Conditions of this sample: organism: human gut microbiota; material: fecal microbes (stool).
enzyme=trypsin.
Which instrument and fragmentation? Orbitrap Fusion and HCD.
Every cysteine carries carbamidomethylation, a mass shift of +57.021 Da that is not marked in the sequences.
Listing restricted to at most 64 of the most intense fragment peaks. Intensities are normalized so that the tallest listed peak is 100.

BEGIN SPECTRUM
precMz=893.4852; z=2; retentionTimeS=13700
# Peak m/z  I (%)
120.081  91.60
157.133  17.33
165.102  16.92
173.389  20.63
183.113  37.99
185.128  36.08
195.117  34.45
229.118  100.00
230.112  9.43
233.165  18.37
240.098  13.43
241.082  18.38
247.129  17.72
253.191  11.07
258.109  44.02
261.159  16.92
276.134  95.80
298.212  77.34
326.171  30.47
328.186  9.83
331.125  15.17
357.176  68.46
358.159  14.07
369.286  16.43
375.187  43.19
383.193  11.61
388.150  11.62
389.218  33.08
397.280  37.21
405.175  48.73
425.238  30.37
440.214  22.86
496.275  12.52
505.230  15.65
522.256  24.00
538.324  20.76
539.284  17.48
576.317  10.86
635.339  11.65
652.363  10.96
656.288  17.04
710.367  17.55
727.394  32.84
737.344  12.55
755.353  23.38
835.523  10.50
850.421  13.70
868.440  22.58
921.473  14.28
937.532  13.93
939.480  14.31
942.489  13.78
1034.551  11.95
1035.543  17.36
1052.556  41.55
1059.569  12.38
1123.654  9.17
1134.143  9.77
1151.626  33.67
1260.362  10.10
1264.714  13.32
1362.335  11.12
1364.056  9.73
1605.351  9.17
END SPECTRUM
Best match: LALVSENPLDVLFQEV (99%)
Calculated mass: 1784.9560 Da; Share of listed intensity explained: 74%; Bond coverage: 10 of 15; Observed mass: 1784.956 Da; Order not fixed by the main ion series: L1-A2, S5-N7, P8-L9, E15-V16
Marked peaks: 120.081 -> immonium F, 157.133 -> a2, 185.128 -> b2, 229.118 -> y2-H2O, 230.112 -> internal QE-CO, 233.165 -> internal LF-CO, 240.098 -> internal QE-H2O, 247.129 -> y2, 258.109 -> internal QE, 261.159 -> internal LF, 276.134 -> internal FQ, 298.212 -> b3, 326.171 -> internal PLD, 328.186 -> internal LDV, 331.125 -> internal SEN, 357.176 -> y3-H2O, 358.159 -> y3-NH3, 369.286 -> a4, 375.187 -> y3, 389.218 -> internal LFQ, 397.280 -> b4, 405.175 -> internal FQE, 425.238 -> internal PLDV, 440.214 -> internal NPLD, 505.230 -> y4-NH3, 522.256 -> y4, 538.324 -> internal PLDVL, 635.339 -> y5, 710.367 -> b7-NH3, 727.394 -> b7, 937.532 -> b9, 1034.551 -> b10-H2O, 1035.543 -> b10-NH3, 1052.556 -> b10, 1059.569 -> y9, 1151.626 -> b11, 1264.714 -> b12